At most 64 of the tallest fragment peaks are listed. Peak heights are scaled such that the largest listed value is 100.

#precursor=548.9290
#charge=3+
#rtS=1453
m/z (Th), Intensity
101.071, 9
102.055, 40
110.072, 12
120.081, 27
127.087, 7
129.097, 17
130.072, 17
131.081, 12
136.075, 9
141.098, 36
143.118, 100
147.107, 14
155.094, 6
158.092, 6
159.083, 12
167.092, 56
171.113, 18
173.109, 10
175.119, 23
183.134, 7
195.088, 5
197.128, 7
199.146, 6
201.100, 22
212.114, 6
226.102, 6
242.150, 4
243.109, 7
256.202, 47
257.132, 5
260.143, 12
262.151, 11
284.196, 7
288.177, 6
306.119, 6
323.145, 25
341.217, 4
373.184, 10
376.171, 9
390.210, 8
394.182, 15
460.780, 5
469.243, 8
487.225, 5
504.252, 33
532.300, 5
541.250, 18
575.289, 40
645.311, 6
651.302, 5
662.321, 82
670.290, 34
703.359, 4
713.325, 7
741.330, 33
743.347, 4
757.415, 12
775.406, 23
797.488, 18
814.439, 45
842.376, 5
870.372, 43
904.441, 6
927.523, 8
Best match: [+57.0215]-HQAFEAELSANQSR (prob. 50%) / H[+57.0215]QAFEAELSANQSR (prob. 40%)
From protein: Spectrin alpha chain, non-erythrocytic 1 (SPTAN1, Q13813); Protein positions: 614-627; Protein's organism: Homo sapiens; Observed mass: 1643.765 Da
Peak identities, taking the likeliest candidate:
| m/z | ion |
|---|---|
| 175.119 | y1 |
| 262.151 | y2 |
| 390.210 | y3 |
| 504.252 | y4 |
| 575.289 | y5 |
| 662.321 | y6 |
| 775.406 | y7 |
| 904.441 | y8 |
| 195.088 | b1 |
| 323.145 | b2 |
| 394.182 | b3 |
| 541.250 | b4 |
| 670.290 | b5 |
| 741.330 | b6 |
| 870.372 | b7 |
| 158.092 | y1-NH3 |
| 373.184 | y3-NH3 |
| 487.225 | y4-NH3 |
| 306.119 | b2-NH3 |
| 376.171 | b3-H2O |
| 167.092 | a1 |
| 842.376 | a7 |
| 243.109 | internal NQ |
| 101.071 | Q immonium |
| 102.055 | E immonium |
| 110.072 | H immonium |
| 120.081 | F immonium |

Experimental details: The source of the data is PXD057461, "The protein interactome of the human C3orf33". The sample was prepared from Homo sapiens. The sample: strain: U2OS; material: cells; genotype: stable expression of 3xFlag-tagged C3orf33; treatment: anti-Flag affinity purification; medium: DMEM high glucose with 10% FBS; extract: anti-Flag bead eluate (3xFlag peptide competition). Protease used: trypsin. Spectra from Q Exactive.